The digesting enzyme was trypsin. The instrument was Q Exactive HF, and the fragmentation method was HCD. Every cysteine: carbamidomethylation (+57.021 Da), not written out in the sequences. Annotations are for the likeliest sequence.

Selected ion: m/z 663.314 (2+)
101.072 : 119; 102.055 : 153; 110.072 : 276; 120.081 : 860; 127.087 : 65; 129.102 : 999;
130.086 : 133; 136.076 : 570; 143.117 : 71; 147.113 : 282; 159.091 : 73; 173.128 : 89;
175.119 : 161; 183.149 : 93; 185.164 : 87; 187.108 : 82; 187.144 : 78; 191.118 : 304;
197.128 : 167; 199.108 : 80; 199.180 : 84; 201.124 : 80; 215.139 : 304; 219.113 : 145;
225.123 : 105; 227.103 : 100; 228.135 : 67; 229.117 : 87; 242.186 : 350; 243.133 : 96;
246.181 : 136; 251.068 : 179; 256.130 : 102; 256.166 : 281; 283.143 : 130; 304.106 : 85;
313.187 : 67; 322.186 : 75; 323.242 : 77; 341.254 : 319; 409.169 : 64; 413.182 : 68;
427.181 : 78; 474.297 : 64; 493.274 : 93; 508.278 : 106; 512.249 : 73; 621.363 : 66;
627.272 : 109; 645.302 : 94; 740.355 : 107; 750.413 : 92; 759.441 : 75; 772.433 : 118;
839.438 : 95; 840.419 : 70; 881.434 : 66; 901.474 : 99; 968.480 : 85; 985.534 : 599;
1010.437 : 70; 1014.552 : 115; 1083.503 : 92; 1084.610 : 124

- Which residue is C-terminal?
  Lysine [K].

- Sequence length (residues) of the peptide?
  11 residues in total.

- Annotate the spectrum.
  147.11  y1
246.18  y2
508.28  y4
621.36  y5
750.41  y6
881.43  y7
968.48  y8
1083.50  y9
243.13  b2
129.10  y1-H2O
130.09  y1-NH3
225.12  b2-H2O
427.18  b4-H2O
102.06  a1
215.14  a2
120.08  imm F

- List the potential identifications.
  1) ELDSMEIFDVK | probable
Likely interfering peptide: LKVPEWVDLVK/2 at m/z 663.40, with b2 242.19, b3 341.25, y6 759.44, y8 985.53, y9 1084.61